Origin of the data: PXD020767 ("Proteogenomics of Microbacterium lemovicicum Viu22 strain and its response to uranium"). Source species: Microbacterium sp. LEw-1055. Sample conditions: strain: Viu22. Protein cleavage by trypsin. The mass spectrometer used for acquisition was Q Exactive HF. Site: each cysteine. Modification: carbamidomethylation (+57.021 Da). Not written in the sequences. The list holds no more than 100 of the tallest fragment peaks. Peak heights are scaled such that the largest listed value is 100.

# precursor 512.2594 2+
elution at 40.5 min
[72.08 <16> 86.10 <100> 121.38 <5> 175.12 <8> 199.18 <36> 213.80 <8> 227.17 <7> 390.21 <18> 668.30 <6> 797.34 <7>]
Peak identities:
mz,ion
175.12,y1
390.21,y3
668.30,y5
797.34,y6
227.17,b2
199.18,a2
86.10,immonium L/I
Peptide: LLEYDTNR - 0.99
Mass error: +0.9 ppm
Stretches of unproven order: Y4-D5, T6-N7